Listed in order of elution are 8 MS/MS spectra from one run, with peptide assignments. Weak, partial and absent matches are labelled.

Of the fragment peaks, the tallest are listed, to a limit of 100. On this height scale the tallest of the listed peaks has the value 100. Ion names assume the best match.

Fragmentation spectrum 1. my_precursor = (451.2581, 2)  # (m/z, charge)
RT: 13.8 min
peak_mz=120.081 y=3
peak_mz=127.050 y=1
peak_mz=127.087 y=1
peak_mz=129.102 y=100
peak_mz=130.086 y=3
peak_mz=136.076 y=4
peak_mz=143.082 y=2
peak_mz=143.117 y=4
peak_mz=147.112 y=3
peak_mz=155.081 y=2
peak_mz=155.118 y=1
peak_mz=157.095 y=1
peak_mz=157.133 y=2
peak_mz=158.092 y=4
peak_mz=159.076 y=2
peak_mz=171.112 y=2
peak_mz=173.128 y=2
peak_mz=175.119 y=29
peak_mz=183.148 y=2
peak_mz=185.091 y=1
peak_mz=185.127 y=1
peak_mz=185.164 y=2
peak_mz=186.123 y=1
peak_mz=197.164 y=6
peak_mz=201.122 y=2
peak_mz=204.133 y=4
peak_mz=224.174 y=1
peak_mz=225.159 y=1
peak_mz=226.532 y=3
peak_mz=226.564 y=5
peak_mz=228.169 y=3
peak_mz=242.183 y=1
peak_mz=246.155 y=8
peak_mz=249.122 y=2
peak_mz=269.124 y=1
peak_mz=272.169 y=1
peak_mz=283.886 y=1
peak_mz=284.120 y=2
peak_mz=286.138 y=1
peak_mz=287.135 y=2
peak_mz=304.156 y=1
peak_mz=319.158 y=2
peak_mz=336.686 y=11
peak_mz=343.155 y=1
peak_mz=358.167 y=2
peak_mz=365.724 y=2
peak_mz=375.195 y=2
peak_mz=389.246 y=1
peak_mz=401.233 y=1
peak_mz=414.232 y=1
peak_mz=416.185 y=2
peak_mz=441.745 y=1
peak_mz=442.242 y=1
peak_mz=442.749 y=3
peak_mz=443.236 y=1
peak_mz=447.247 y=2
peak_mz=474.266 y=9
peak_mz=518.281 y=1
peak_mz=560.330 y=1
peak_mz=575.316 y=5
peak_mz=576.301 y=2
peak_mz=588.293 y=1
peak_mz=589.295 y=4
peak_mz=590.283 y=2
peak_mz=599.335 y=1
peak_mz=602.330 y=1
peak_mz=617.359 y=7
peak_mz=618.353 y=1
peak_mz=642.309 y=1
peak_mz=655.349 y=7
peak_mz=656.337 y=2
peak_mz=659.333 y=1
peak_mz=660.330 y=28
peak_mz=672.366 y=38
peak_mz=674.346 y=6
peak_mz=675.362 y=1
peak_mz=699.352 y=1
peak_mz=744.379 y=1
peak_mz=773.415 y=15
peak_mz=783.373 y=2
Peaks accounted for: nothing assigned
Leading candidate: unidentified
Neutral mass: 900.502 Da

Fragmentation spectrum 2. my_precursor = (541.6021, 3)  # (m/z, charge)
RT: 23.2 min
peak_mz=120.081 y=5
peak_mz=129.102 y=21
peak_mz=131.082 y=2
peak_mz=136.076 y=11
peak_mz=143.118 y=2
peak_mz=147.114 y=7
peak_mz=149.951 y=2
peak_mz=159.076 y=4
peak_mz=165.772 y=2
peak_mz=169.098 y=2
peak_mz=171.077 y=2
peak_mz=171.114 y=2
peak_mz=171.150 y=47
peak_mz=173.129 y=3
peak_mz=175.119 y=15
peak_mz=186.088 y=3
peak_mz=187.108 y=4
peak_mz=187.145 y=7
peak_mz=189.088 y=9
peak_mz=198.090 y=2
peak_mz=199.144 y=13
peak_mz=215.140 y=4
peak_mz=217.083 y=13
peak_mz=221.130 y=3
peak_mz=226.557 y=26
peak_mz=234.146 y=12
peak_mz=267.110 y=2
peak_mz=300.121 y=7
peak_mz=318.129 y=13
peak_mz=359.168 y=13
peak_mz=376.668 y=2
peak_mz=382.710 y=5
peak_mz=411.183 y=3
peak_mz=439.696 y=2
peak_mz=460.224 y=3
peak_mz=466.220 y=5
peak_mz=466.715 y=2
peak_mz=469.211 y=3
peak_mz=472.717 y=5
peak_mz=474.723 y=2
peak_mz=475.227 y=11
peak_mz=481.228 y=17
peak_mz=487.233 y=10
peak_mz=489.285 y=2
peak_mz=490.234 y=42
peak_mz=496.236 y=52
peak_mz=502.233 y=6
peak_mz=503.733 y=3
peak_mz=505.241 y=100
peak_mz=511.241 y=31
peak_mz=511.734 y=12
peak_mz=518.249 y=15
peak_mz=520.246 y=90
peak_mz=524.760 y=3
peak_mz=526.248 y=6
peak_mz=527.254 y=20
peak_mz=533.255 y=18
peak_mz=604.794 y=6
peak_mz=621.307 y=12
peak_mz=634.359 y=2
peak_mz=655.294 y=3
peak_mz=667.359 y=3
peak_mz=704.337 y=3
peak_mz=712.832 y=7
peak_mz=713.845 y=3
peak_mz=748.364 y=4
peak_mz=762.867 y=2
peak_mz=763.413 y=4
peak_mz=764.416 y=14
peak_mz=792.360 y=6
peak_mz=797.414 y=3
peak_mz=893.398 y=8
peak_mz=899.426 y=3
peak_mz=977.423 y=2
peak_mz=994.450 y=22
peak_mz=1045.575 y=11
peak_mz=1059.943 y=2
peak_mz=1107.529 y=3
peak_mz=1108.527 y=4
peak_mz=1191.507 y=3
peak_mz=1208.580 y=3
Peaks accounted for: nothing assigned
Leading candidate: none found
Neutral mass: 1621.784 Da

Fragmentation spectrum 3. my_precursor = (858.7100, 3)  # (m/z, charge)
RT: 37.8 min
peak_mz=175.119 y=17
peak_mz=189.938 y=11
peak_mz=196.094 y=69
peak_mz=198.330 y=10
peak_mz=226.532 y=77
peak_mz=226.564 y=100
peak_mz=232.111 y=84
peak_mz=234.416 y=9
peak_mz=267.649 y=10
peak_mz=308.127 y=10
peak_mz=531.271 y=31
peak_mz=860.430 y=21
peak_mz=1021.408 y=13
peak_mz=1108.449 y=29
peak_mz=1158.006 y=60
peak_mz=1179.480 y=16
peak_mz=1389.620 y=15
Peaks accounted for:
mz,ion
232.111,a2
1158.006,y20²⁺
531.271,y4
1108.449,y9
175.119,y1
1179.480,y10
1389.620,y12
1021.408,y8
Leading candidate: C(+57.02)VPC(+57.02)RPC(+57.02)GPTPLASSC(+57.02)NEPC(+57.02)VR
Estimated confidence: fairly high, 90%
Calculated mass: 2573.1066 Da | Neutral mass: 2573.108 Da | Order taken from the database: C1-V2, P3-T10, P11-L12, S15-E18, P19-V21

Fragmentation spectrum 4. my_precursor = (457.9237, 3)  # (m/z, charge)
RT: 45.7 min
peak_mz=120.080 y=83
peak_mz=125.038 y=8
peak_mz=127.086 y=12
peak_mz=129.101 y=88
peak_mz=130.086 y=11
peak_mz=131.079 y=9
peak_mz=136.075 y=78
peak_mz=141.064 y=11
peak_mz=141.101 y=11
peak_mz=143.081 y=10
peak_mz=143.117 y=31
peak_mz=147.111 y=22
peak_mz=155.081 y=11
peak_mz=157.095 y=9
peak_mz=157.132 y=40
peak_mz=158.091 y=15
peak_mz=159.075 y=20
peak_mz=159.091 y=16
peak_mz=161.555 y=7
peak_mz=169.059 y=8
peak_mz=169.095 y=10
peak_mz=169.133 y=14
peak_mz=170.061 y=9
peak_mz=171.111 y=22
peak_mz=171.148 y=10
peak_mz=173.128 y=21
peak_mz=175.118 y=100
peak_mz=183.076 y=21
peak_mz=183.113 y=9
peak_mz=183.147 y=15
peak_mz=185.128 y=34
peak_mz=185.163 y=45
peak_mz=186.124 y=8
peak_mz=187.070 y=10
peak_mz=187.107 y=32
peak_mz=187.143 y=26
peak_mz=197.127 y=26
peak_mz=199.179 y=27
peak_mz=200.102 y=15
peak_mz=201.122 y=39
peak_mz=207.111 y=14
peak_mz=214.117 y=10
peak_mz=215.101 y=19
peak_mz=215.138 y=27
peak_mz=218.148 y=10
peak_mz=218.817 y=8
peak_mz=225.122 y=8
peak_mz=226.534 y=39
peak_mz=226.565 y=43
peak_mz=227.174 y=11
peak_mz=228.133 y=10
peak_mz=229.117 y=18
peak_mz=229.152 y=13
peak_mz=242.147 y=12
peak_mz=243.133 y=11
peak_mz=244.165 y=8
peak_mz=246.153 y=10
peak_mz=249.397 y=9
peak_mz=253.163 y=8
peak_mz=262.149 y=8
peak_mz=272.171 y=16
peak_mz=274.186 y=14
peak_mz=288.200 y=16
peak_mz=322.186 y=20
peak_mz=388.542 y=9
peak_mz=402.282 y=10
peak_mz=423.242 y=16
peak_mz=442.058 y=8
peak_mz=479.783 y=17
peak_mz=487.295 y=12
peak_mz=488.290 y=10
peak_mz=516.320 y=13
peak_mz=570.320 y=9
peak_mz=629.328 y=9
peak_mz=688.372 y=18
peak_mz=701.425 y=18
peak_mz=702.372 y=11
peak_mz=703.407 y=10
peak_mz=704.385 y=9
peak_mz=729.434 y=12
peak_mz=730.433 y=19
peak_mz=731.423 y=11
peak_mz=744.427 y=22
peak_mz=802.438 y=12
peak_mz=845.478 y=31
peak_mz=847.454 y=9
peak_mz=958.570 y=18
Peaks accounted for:
mz,ion
175.118,y1
845.478,y7
744.427,y6
183.076,b2-NH3
958.570,y8
479.783,y8²⁺
423.242,y7²⁺
158.091,y1-NH3
200.102,b2
274.186,y2
516.320,y4
402.282,y3
Leading candidate: AQDVLTDLNKVR
Estimated confidence: high, 99%
Calculated mass: 1370.7518 Da | Neutral mass: 1370.749 Da | Order taken from the database: A1-Q2, D3-V4, D7-L8

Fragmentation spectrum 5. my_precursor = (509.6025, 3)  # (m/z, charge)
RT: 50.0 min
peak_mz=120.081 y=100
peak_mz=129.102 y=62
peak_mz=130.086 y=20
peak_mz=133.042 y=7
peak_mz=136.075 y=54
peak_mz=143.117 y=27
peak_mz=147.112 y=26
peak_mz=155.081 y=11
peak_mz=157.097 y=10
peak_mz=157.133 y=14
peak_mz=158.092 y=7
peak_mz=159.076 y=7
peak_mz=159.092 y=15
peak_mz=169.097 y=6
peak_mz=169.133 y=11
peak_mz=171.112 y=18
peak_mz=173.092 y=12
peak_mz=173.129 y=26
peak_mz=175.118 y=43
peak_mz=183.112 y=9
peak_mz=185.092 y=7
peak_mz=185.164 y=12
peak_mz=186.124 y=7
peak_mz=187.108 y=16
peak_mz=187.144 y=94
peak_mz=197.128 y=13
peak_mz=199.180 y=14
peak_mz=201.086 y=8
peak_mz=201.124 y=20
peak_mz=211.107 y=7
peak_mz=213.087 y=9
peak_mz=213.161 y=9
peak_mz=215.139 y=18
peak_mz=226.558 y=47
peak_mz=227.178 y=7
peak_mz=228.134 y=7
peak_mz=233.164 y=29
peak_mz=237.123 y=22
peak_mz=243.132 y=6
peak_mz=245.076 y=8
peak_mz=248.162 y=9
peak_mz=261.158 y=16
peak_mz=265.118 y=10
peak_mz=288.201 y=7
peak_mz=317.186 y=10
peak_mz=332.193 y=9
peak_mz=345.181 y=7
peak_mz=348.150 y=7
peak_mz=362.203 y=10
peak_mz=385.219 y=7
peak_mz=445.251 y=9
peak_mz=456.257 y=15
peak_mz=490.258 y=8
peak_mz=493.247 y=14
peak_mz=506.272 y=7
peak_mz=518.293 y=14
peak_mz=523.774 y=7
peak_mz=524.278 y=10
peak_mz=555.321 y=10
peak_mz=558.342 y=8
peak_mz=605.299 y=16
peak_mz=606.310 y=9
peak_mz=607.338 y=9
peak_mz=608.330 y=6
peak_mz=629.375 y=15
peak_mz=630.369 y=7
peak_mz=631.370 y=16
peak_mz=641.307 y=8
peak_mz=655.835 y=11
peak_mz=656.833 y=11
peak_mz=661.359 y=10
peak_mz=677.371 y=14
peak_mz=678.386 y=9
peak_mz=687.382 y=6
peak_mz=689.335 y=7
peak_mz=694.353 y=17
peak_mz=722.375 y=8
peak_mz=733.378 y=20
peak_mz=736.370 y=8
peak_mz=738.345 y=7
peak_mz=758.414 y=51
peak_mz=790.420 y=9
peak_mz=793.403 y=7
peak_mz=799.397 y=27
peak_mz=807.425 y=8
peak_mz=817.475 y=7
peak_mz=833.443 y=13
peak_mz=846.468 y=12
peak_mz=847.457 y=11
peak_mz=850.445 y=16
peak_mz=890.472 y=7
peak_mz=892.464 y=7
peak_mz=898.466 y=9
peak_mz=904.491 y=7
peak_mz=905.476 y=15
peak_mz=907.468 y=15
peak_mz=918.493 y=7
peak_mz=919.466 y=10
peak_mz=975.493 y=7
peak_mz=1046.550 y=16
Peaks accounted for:
mz,ion
187.144,a2
136.075,imm. Y
175.118,y1
237.123,y4-NH3²⁺
733.378,y6
215.139,b2
605.299,y5
1046.550,y9
197.128,b2-H2O
846.468,y7
655.835,y11²⁺
524.278,y9²⁺ M+1
490.258,y4
523.774,y9²⁺
158.092,y1-NH3
975.493,y8
Leading candidate: TITYAELKDEVSR isolated at M+2
Estimated confidence: high, 99%
Calculated mass: 1523.7831 Da | Neutral mass: 1525.786 Da (M+2 peak) | Order taken from the database: T1-I2, T3-Y4, E10-S12

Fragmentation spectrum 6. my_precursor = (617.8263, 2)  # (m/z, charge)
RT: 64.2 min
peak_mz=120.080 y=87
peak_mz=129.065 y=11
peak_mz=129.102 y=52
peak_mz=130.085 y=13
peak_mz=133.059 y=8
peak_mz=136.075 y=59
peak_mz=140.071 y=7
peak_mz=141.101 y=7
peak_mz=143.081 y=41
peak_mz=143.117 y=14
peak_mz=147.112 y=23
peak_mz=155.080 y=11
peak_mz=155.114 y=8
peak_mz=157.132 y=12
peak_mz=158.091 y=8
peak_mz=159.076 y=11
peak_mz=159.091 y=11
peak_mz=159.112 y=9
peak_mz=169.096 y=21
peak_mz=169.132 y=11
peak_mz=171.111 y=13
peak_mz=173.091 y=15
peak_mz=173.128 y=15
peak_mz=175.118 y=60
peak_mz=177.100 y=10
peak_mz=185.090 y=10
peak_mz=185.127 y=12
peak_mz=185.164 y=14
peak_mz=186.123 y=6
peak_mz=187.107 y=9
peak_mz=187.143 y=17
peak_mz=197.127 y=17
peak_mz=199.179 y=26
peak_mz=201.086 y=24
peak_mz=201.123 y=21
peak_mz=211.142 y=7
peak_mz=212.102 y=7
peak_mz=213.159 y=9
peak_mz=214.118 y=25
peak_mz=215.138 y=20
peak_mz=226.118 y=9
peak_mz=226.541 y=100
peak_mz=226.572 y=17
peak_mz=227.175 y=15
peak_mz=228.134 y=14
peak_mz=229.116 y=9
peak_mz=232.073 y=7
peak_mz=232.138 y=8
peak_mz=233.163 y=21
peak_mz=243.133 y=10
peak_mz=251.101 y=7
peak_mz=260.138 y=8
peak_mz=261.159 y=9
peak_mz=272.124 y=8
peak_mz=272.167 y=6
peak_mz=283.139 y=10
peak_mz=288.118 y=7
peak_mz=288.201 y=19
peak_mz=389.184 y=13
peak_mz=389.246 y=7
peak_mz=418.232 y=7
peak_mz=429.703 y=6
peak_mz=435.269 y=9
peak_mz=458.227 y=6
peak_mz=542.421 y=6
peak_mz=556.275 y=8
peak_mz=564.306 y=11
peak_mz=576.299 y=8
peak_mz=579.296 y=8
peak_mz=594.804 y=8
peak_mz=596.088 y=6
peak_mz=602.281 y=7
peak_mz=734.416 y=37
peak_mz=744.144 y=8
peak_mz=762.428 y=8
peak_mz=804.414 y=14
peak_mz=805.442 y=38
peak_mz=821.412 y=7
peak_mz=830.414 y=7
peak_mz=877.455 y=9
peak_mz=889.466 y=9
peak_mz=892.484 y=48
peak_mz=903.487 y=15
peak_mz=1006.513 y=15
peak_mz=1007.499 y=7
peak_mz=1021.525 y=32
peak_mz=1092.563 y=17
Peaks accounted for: nothing assigned
Leading candidate: no peptide assigned
Neutral mass: 1233.638 Da

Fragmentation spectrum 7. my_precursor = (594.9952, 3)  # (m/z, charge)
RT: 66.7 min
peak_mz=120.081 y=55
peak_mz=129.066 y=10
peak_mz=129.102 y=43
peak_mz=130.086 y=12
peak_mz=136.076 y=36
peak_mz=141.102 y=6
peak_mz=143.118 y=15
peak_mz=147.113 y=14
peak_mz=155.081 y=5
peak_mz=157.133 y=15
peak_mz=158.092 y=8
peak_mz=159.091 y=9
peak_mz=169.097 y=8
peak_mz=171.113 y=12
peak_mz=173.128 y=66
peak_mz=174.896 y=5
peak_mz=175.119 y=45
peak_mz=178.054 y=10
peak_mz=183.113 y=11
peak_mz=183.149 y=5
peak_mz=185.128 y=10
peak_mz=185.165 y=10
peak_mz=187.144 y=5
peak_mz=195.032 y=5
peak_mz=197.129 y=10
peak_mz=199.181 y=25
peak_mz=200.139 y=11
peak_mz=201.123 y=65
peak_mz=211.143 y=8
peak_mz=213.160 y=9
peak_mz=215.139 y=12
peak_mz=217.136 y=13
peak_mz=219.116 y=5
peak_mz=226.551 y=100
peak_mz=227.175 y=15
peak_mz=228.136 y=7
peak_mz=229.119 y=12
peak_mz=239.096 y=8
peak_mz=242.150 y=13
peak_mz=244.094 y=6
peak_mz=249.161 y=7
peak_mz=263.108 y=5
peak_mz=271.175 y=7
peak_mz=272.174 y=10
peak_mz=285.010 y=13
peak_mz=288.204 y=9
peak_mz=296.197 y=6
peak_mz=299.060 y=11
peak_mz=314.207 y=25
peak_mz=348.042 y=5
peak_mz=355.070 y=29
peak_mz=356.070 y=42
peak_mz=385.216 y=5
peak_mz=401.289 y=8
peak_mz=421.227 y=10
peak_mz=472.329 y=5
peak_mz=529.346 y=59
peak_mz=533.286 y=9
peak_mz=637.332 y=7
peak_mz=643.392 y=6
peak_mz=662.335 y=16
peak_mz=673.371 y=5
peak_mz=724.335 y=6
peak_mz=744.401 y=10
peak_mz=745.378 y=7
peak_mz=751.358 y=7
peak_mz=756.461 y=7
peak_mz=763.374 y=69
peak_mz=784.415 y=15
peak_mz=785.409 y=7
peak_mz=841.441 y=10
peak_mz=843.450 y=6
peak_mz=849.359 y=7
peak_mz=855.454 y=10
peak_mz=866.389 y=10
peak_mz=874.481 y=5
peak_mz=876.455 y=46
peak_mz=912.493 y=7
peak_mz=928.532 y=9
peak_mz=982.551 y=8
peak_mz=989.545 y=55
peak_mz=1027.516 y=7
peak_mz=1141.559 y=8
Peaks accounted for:
mz,ion
529.346,y5
175.119,y1
784.415,b7
855.454,b8
928.532,y9
288.204,y2
1141.559,b11
401.289,y3
158.092,y1-NH3
982.551,y10-NH3
912.493,b9
271.175,y2-NH3
756.461,y7
1027.516,b10
472.329,y4
Leading candidate: KLLDQGQ(+0.98)AGDNIGALIR
Estimated confidence: low, 50%
Lower-ranked matches: KLLDQ(+0.98)GQAGDNIGALIR - low, 45%
Neutral mass: 1781.964 Da

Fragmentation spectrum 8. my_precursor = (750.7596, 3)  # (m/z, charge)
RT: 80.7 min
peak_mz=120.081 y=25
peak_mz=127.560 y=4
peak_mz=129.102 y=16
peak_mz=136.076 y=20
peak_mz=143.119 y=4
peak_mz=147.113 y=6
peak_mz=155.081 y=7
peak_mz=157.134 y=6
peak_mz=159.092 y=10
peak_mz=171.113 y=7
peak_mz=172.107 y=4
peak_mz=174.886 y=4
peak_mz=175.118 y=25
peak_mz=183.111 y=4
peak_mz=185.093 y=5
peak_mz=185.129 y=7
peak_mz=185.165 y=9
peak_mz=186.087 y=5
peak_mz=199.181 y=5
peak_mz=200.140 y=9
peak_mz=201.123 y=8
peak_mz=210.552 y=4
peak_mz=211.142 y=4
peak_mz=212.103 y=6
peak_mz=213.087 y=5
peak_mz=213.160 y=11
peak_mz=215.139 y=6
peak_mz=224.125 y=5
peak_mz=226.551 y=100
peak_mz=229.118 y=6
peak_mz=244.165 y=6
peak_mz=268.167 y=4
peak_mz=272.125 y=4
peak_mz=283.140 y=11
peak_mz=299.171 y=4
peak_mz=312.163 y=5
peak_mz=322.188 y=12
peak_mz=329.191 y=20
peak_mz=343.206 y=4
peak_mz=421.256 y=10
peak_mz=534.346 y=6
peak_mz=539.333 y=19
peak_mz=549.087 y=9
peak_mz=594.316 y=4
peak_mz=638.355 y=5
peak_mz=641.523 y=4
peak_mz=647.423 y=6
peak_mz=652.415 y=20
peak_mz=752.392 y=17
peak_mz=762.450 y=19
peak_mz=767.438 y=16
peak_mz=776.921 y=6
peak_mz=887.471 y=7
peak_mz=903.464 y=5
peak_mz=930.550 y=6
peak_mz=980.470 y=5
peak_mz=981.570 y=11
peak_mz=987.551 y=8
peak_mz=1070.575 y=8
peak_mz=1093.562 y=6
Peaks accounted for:
mz,ion
175.118,y1
329.191,y3
762.450,b7
322.188,b3
283.140,AGPG internal
421.256,b4
987.551,b10
185.129,b2
212.103,GPG internal
647.423,b6
157.134,a2
930.550,b9
534.346,b5
312.163,y3-NH3
Leading candidate: IAHVILDPAGPGQ(+0.98)KVDLPVPGR
Estimated confidence: medium, 65%
Lower-ranked matches: IAHVILDPAGPGQKVDLPVPGR isolated at M+1 - very low, 15%
Neutral mass: 2249.257 Da

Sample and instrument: The proteins were cleaved with trypsin. The experiment used Orbitrap Exploris 480 as its mass spectrometer.